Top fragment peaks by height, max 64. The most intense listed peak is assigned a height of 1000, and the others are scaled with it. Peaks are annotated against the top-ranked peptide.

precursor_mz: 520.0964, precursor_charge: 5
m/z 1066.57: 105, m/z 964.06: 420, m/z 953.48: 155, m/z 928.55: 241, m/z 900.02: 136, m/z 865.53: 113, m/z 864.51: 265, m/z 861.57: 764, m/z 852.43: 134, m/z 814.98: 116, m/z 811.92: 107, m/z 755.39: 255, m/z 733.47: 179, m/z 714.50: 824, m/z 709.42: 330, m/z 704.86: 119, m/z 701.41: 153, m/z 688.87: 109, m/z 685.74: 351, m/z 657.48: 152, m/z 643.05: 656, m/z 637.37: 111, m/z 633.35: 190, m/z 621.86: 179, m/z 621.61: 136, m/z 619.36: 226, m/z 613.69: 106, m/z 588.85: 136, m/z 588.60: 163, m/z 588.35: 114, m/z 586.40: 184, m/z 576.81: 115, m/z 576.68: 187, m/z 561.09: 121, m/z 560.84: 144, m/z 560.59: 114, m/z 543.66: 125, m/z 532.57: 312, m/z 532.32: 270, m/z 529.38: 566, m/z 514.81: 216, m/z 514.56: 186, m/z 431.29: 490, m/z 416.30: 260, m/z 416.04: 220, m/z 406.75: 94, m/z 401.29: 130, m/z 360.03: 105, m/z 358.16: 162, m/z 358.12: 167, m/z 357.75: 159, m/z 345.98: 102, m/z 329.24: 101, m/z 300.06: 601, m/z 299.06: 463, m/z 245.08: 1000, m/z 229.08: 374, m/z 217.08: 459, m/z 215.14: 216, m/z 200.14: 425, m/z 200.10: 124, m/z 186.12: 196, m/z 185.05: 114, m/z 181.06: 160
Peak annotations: {"416.30": "y3", "529.38": "y4", "657.48": "y5", "329.24": "y5^2", "714.50": "y6", "357.75": "y6^2", "861.57": "y7", "431.29": "y7^2", "701.41": "y13^2", "814.98": "y15^2", "543.66": "y15^3", "864.51": "y16^2", "576.68": "y16^3", "928.55": "y17^2", "619.36": "y17^3", "964.06": "y18^2", "643.05": "y18^3", "685.74": "y19^3", "709.42": "y20^3", "229.08": "b2", "358.12": "b3", "200.14": "y3-17^2", "186.12": "GK internal", "200.10": "AQ internal", "215.14": "TI internal", "217.08": "DT internal", "245.08": "DE internal", "358.16": "DEI internal"}
Proposed peptide: [Acetyl]-ADEIAKAQVARPGGDTIFGKIIRK
Confidence: 0.99
Modifications: acetylation on the N-terminus | Chemical formula: C115H194N34O34 | Precursor mass error: -1.6 ppm | Intensity explained: 61% | Cleavages seen: 14 of 23 | From protein: Adenosine 5'-monophosphoramidase HINT1 (HINT1, P49773) | Protein's organism: Homo sapiens | Measured neutral mass: 2595.446 Da | Order taken from the database: A1-D2, A10-R11, P12-I17, I22-K24

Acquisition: The sample is from Homo sapiens. Sample conditions: clinical group: rheumatoid arthritis; material: CD14+ monocytes; method: LC-MS/MS Q Exactive. Digestion enzyme: trypsin. Peptides were fragmented with HCD.